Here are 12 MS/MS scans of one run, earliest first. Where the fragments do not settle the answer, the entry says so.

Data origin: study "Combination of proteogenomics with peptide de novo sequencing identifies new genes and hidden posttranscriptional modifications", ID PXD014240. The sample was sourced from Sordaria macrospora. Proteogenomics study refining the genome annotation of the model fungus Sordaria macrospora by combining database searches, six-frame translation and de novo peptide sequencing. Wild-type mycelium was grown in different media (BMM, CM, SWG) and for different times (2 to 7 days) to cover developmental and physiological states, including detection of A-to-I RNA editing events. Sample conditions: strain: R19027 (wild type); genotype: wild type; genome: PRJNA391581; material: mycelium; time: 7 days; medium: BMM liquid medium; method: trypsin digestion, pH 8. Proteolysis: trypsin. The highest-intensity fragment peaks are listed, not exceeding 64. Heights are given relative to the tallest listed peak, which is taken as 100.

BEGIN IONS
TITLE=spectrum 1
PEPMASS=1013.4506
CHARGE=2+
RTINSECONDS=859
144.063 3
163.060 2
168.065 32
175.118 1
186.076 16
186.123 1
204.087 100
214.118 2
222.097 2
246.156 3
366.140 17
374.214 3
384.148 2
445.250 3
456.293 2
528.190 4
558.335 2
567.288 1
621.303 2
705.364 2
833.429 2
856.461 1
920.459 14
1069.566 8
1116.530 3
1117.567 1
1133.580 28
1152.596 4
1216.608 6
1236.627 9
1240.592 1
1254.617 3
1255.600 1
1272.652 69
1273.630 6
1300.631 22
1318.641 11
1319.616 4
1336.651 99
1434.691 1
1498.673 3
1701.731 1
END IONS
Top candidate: N(HexNAc2Hex3)VSQM(ox)IAQAR (0.90)
Molecular formula: C79H136N18O41S
Theoretical neutral mass: 2024.8831 Da
Share of listed intensity explained: 67%
Protein: Calcineurin-like phosphoesterase domain-containing protein (SMACR_01344, A0A8S8ZXE6)
Protein positions: 351-360
Residues the ladder does not order: N1-V2
Fragment assignments:
144.063  HexNAc fragment oxonium
168.065  HexNAc-2H2O oxonium
175.118  y1
186.076  HexNAc-H2O oxonium
186.123  a2
204.087  HexNAc oxonium
214.118  b2
246.156  y2
366.140  HexHexNAc oxonium
374.214  y3
445.250  y4
528.190  Hex2HexNAc oxonium
558.335  y5
567.288  Y0^2
705.364  y6
833.429  y7
856.461  y8-64
920.459  y8
1133.580  Y0
1336.651  Y1

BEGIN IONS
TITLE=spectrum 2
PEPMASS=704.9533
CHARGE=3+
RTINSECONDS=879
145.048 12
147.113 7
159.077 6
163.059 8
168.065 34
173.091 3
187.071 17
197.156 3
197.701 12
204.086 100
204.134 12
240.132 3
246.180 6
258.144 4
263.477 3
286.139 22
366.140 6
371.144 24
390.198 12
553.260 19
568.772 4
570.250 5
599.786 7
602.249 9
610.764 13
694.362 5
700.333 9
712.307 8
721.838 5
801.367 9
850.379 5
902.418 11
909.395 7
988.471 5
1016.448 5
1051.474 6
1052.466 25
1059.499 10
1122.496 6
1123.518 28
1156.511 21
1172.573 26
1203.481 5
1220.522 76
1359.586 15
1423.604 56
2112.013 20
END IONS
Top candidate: M(ox)GN(HexNAc2Hex3)TTFYGEGK (0.90)
Molecular formula: C86H133N15O44S
Theoretical neutral mass: 2111.8352 Da
Share of listed intensity explained: 56%
Protein: Glucanase (SMACR_03724, A0A8S8ZGG9)
Protein positions: 285-295
Residues the ladder does not order: M1-N3, G8-E9
Fragment assignments:
147.113  y1
159.077  int. GE-28
168.065  HexNAc-2H2O oxonium
187.071  int. GE
204.086  HexNAc oxonium
204.134  y2
366.140  HexHexNAc oxonium
390.198  y4
553.260  y5
610.764  Y0^2
700.333  y6
712.307  Y1^2
801.367  y7
902.418  y8
1220.522  Y0
1423.604  Y1

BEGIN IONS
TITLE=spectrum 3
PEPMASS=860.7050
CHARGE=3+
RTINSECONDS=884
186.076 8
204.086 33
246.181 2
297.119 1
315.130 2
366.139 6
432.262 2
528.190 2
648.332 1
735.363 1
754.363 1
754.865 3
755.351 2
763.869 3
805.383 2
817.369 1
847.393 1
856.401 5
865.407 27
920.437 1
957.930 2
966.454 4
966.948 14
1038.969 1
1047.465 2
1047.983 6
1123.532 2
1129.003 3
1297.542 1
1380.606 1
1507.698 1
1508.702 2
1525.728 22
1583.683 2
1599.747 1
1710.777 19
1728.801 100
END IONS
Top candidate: EGQYKAN(HexNAc2Hex4)SSEWVK (0.90)
Molecular formula: C107H166N20O53
Theoretical neutral mass: 2579.0909 Da
Share of listed intensity explained: 65%
Protein: Nuclease S1 (SMACR_01596, A0A8S8ZWP7)
Protein positions: 209-221
Residues the ladder does not order: E1-Q3, Y4-K5, A6-N7, S9-E10, V12-K13
Fragment assignments:
186.076  HexNAc-H2O oxonium
204.086  HexNAc oxonium
246.181  y2
297.119  b3-18
315.130  b3
366.139  HexHexNAc oxonium
432.262  y3
528.190  Hex2HexNAc oxonium
648.332  y5
735.363  y6
920.437  y8
966.454  Y2^2
1047.465  Y3^2
1525.728  Y0
1728.801  Y1

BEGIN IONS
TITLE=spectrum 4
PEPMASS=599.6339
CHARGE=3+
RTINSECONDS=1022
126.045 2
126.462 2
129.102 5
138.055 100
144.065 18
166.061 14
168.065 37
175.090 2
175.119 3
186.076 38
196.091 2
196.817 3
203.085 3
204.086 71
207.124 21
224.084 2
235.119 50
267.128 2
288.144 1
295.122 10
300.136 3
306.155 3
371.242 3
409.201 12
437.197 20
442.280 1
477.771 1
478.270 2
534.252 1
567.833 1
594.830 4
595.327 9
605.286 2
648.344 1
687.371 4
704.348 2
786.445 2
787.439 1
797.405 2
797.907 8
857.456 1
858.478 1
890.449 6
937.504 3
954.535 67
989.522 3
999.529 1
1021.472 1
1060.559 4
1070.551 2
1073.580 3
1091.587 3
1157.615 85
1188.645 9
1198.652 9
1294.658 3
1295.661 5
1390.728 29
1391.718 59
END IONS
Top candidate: MAPHPAVSSAAPVR and O-linked sugar of composition HexNAc2 (+406.159 Da), position not fixed by the fragments (0.90)
Fragment assignments:
138.055  HexNAc fragment oxonium
144.065  HexNAc fragment oxonium
168.065  HexNAc-2H2O oxonium
175.090  a2
175.119  y1
186.076  HexNAc-H2O oxonium
203.085  b2
204.086  HexNAc oxonium
207.124  int. PH-28
235.119  int. PH
300.136  b3
306.155  int. APH
371.242  y3
409.201  a4
437.197  b4
442.280  y4
477.771  y10^2
534.252  b5
594.830  y12^2
605.286  b6
687.371  y7
704.348  b7
786.445  y8
797.405  Y1^2
937.504  y10-17
954.535  y10
1073.580  y11-18
1091.587  y11
1188.645  y12
1390.728  Y0

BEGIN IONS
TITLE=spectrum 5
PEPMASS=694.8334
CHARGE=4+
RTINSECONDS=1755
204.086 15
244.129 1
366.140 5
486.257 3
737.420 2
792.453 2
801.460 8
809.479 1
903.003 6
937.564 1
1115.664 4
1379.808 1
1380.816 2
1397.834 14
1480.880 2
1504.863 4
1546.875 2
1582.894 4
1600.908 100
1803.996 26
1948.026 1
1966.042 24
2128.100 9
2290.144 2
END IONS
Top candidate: KDLEPLLKN(HexNAc2Hex6)LSK (0.90)
Molecular formula: C115H198N18O59
Theoretical neutral mass: 2775.3047 Da
Share of listed intensity explained: 85%
Protein: Peptide hydrolase (SMACR_01126, A0A8S8ZU21)
Protein positions: 103-114
Residues the ladder does not order: K1-D2, L3-E4, P5-L7, N9-K12
Fragment assignments:
204.086  HexNAc oxonium
244.129  b2
366.140  HexHexNAc oxonium
486.257  b4
792.453  b7-17
809.479  b7
937.564  b8
1397.834  Y0
1600.908  Y1
1803.996  Y2
1966.042  Y3
2128.100  Y4
2290.144  Y5

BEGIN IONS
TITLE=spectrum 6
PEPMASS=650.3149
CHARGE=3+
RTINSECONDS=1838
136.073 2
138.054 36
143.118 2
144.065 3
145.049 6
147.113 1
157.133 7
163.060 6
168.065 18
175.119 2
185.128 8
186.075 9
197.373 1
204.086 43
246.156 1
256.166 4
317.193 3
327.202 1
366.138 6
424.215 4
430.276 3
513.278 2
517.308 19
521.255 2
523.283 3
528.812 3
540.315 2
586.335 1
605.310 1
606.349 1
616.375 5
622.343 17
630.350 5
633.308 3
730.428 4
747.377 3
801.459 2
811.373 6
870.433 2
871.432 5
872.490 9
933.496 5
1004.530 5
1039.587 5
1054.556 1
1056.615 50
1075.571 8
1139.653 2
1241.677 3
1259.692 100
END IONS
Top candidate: LAAAN(HexNAc2Hex3)VSLAAR (0.90)
Molecular formula: C79H137N17O39
Theoretical neutral mass: 1947.9260 Da
Share of listed intensity explained: 79%
Protein: Exo-1,4-beta-D-glucosaminidase (SMACR_05835, A0A8S8ZJT7)
Protein positions: 804-814
Residues the ladder does not order: L1-A2
Fragment assignments:
138.054  HexNAc fragment oxonium
144.065  HexNAc fragment oxonium
157.133  a2
168.065  HexNAc-2H2O oxonium
175.119  y1
185.128  b2
186.075  HexNAc-H2O oxonium
204.086  HexNAc oxonium
246.156  y2
256.166  b3
317.193  y3
327.202  b4
366.138  HexHexNAc oxonium
424.215  b5-17
430.276  y4
517.308  y5
523.283  b6-17
528.812  Y0^2
540.315  b6
616.375  y6
630.350  Y1^2
730.428  y7
801.459  y8
872.490  y9
1056.615  Y0
1259.692  Y1

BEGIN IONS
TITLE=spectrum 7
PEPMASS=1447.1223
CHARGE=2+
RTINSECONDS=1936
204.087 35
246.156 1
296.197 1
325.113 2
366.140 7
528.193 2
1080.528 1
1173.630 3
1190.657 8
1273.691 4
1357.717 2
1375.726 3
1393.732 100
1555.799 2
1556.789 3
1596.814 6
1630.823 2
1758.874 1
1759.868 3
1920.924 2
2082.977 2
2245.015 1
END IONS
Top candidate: no confident match

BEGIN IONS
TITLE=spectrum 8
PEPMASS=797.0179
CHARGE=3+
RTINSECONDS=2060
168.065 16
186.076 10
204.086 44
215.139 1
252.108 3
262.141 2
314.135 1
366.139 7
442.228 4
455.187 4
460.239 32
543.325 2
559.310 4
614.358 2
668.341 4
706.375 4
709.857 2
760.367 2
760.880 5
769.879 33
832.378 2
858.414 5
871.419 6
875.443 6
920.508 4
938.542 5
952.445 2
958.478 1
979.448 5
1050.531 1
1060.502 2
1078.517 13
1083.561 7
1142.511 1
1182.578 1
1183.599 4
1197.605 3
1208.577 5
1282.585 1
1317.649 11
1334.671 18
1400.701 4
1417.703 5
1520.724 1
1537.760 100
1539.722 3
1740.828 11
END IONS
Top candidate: HN(HexNAc2Hex4)YTIFVPTDK (0.90)
Molecular formula: C102H157N17O48
Theoretical neutral mass: 2388.0367 Da
Share of listed intensity explained: 69%
Protein: FAS1 domain-containing protein (SMACR_01367, A0A8S8ZUV7)
Protein positions: 149-159
Residues the ladder does not order: T4-I5, P8-T9, D10-K11
Fragment assignments:
168.065  HexNAc-2H2O oxonium
186.076  HexNAc-H2O oxonium
204.086  HexNAc oxonium
215.139  int. TI
252.108  b2
262.141  y2
314.135  int. PTD
366.139  HexHexNAc oxonium
442.228  y4-18
460.239  y4
559.310  y5
706.375  y6
858.414  b7-17
875.443  b7
920.508  y8
1083.561  y9
1197.605  y10
1334.671  Y0
1537.760  Y1
1740.828  Y2

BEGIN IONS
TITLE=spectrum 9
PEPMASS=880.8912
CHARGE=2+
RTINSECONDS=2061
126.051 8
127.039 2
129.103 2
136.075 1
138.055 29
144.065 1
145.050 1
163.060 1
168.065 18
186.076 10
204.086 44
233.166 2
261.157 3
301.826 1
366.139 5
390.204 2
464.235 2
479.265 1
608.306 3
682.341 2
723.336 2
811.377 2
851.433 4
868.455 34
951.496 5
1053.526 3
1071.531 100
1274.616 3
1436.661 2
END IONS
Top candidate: LFEFAN(HexNAc2Hex3)K (0.90)
Molecular formula: C76H117N11O36
Theoretical neutral mass: 1759.7663 Da
Share of listed intensity explained: 88%
Protein: Probable dipeptidyl-aminopeptidase B (SMACR_05958, A0A8S8ZUQ2)
Protein positions: 226-232
Residues the ladder does not order: L1-F2, F4-A5, N6-K7
Fragment assignments:
129.103  y1-18
138.055  HexNAc fragment oxonium
144.065  HexNAc fragment oxonium
168.065  HexNAc-2H2O oxonium
186.076  HexNAc-H2O oxonium
204.086  HexNAc oxonium
233.166  a2
261.157  b2
366.139  HexHexNAc oxonium
390.204  b3
479.265  y4
608.306  b5
868.455  Y0
1071.531  Y1
1274.616  Y2
1436.661  Y3

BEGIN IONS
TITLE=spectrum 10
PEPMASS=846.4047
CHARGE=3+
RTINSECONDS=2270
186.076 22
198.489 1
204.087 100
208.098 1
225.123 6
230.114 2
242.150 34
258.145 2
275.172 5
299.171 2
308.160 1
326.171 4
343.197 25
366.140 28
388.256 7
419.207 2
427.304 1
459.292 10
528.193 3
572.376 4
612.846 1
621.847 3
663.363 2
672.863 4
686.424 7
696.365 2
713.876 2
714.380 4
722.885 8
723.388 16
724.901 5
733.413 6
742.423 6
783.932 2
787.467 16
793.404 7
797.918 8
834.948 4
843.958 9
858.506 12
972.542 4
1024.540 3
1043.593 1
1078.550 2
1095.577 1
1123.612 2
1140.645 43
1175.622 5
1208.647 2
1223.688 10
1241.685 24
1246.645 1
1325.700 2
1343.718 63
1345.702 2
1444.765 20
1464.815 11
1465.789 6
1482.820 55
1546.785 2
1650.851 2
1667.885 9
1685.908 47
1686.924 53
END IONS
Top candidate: LQTPAN(HexNAc2Hex4)ATNLALQK (0.90)
Molecular formula: C104H177N21O51
Theoretical neutral mass: 2536.1902 Da
Share of listed intensity explained: 71%
Protein: Beta-xylanase (SMACR_08023, A0A8S8ZT13)
Protein positions: 289-302
Residues the ladder does not order: L1-Q2, Q13-K14
Fragment assignments:
186.076  HexNAc-H2O oxonium
204.087  HexNAc oxonium
225.123  b2-17
230.114  int. QT
242.150  b2
258.145  y2-17
275.172  y2
299.171  int. NLA
326.171  b3-17
343.197  b3
366.140  HexHexNAc oxonium
388.256  y3
459.292  y4
528.193  Hex2HexNAc oxonium
572.376  y5
686.424  y6
696.365  b7
787.467  y7
858.506  y8
972.542  y9
1024.540  b10
1043.593  y10
1078.550  b11-17
1095.577  b11
1123.612  y11-17
1140.645  y11
1208.647  b12
1223.688  y12-18
1241.685  y12
1482.820  Y0
1685.908  Y1
1686.924  Y1 iso1

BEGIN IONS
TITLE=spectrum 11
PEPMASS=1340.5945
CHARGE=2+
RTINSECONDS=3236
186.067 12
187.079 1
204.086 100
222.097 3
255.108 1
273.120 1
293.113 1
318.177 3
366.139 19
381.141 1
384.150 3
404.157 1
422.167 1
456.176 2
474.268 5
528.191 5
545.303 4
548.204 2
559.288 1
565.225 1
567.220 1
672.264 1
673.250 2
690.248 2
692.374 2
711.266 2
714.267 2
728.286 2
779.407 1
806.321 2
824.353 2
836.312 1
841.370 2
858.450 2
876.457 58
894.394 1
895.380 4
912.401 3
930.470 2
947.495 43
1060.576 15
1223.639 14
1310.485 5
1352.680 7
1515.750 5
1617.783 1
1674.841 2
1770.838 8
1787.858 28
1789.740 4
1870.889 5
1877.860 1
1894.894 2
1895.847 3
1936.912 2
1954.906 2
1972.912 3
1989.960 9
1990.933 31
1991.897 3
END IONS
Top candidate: N(HexNAc2Hex3)GTYEYIAPSFAGVGNK (0.90)
Molecular formula: C115H174N22O51
Theoretical neutral mass: 2679.1698 Da
Share of listed intensity explained: 81%
Protein: Glycoside hydrolase family 79 protein (SMACR_00213, A0A8S9A5L5)
Protein positions: 222-238
Residues the ladder does not order: N1-T3, G13-V14, G15-K17
Fragment assignments:
204.086  HexNAc oxonium
255.108  b3-18
273.120  b3
293.113  int. YE
318.177  y3
366.139  HexHexNAc oxonium
456.176  int. YEY
474.268  y5
528.191  Hex2HexNAc oxonium
545.303  y6
548.204  b5-17
559.288  int. PSFAGV
565.225  b5
692.374  y7
711.266  b6-17
728.286  b6
779.407  y8
824.353  b7-17
841.370  b7
858.450  y9-18
876.457  y9
894.394  b8-18
895.380  b8-17
912.401  b8
930.470  y10-17
947.495  y10
1060.576  y11
1223.639  y12
1352.680  y13
1515.750  y14
1787.858  Y0
1990.933  Y1

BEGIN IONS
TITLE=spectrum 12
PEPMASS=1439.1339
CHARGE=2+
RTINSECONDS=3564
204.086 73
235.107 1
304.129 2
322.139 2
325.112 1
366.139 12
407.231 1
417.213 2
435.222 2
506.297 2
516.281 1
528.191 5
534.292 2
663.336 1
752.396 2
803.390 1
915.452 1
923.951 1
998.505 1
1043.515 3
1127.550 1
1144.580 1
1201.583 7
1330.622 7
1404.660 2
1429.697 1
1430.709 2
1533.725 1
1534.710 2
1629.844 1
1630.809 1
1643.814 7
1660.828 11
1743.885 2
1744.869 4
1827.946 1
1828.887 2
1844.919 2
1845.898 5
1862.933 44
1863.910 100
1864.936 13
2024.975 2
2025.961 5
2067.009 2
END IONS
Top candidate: YASLVEGTGAYFLN(HexNAc2Hex5)R (0.90)
Molecular formula: C122H189N21O58
Theoretical neutral mass: 2876.2485 Da
Share of listed intensity explained: 65%
Protein: superoxide dismutase (SMACR_00396, A0A8S8ZVL3)
Protein positions: 147-161
Residues the ladder does not order: Y1-A2, G7-R15
Fragment assignments:
204.086  HexNAc oxonium
235.107  b2
304.129  b3-18
322.139  b3
366.139  HexHexNAc oxonium
407.231  a4
417.213  b4-18
435.222  b4
506.297  a5
516.281  b5-18
528.191  Hex2HexNAc oxonium
534.292  b5
663.336  b6
803.390  b8-18
998.505  y9
1127.550  y10
1660.828  Y0
1863.910  Y1
2067.009  Y2